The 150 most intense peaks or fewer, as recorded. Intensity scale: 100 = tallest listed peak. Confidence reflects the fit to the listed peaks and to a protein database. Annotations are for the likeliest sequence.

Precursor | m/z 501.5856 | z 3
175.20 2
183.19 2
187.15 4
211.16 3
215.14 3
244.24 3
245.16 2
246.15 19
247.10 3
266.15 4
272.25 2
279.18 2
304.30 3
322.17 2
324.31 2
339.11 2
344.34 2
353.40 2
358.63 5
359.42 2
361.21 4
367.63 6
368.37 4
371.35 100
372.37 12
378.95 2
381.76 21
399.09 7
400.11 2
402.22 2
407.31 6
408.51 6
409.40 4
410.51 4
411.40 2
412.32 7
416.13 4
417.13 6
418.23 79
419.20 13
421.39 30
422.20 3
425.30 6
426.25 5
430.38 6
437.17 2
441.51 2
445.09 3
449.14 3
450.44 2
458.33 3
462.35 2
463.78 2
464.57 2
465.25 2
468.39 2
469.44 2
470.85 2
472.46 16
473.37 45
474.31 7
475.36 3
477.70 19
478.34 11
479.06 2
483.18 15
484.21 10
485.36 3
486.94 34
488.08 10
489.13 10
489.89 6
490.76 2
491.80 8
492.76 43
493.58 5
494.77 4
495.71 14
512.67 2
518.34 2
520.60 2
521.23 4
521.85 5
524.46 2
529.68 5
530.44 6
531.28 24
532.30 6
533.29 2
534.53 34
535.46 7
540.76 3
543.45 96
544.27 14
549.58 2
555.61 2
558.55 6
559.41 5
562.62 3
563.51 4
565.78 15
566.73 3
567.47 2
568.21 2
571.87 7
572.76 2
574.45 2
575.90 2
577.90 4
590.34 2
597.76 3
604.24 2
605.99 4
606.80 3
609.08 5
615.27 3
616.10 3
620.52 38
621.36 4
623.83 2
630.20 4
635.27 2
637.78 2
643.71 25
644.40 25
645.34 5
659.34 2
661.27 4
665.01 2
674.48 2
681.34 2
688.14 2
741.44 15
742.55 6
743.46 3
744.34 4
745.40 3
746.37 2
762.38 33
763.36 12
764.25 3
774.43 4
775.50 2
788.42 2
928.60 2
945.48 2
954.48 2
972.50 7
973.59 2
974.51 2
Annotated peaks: y1 (175.20) | y2 (246.15) | y3 (361.21) | y7^2+ (371.35) | b7^2+ (381.76) | y4 (418.23) | y4 13C (419.20) | b8-H2O^2+ (421.39) | b9-H2O^2+ (477.70) | b9^2+ (486.94) | parent-H2O^3+ (495.71) | y5 (531.28) | y5 13C (532.30) | b10-H2O^2+ (534.53) | b10^2+ (543.45) | b12-H2O^2+ (620.52) | y6 (644.40) | y6 13C (645.34) | b6 (661.27) | y7 (741.44) | y7 13C (742.55) | b7 (762.38) | b7 13C (763.36) | b9 (972.50) | b9 13C (973.59)
Leading candidate: HMAYTGTPILGDAR, probability 99%
PTMs: none | Molecular formula: C65H103N19O20S | Monoisotopic mass: 1501.7347 Da | Precursor error: +0.1 ppm | Explained intensity: 53% | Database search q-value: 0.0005 | Precursor neutral mass: 1501.735 Da

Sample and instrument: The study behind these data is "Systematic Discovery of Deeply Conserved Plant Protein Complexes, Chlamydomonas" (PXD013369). The sample was sourced from Chlamydomonas reinhardtii. Native lysis (liquid N2 grinding, freeze-thaw, NP40 buffer, sonication) or CelLytic PN nuclear extraction; SEC (BioSep-SEC-s4000) or mixed-bed ion exchange (PolyWAX-PolyWAX-PolyCAT); trypsin digestion (SP3 or in solution); C18 desalting; 75 min topspeed CID LC-MS/MS on Orbitrap Fusion or Fusion Lumos. Sample conditions: run type: fraction series; strain: UTEX 2337 (cell wall-less); material: whole cells; extract: nuclear extract (CelLytic PN kit); method: size exclusion fractionation (BioSep-SEC-s4000), Orbitrap Fusion; fraction: 27. Protease used: trypsin. Low-resolution MS/MS; allow 0.5 m/z on fragment masses.